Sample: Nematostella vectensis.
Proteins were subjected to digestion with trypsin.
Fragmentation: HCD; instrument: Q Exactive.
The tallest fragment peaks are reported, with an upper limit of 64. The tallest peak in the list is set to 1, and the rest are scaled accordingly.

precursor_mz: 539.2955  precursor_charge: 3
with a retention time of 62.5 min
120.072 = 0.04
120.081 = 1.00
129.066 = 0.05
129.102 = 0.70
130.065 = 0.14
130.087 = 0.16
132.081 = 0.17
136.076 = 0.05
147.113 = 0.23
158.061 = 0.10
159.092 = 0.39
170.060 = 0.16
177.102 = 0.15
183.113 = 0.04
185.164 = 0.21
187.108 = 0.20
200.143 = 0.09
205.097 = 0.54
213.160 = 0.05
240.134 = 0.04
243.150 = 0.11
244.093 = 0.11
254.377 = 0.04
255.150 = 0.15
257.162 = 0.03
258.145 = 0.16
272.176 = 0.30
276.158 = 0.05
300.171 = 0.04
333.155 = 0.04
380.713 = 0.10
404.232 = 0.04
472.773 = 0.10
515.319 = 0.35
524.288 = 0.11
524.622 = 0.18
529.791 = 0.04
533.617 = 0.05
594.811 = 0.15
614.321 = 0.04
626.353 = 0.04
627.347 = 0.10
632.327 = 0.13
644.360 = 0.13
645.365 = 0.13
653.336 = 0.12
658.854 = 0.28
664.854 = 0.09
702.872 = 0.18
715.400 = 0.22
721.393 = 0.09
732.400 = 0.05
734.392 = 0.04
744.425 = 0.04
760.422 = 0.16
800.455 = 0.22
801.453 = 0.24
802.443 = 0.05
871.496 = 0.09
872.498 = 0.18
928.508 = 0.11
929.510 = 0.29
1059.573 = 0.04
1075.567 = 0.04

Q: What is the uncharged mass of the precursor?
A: Applying (m/z − 1.00728) × 3 yields 1614.865 Da.

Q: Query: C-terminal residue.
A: Lysine, symbol K.

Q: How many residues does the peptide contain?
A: Residue count: 13.

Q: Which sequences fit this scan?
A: {"WLKEDALKDQIEK": "99%"}

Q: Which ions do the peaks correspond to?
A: 129.102 -> y1-H2O, 130.087 -> y1-NH3, 147.113 -> y1, 159.092 -> immonium W, 258.145 -> y2-H2O, 272.176 -> a2, 276.158 -> y2, 300.171 -> b2, 380.713 -> y6(2+), 472.773 -> y8(2+), 533.617 -> parent-NH3(3+), 594.811 -> y10(2+), 614.321 -> b10(2+), 632.327 -> y5, 658.854 -> y11(2+), 715.400 -> y12(2+), 760.422 -> y6, 1059.573 -> y9

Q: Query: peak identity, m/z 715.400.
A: m/z 715.400, ion y12(2+), the last 12 residues (LKEDALKDQIEK), charge 2+.

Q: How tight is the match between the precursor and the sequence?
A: Taking 539.2945 as the calculated m/z, the error equals +1.8 ppm.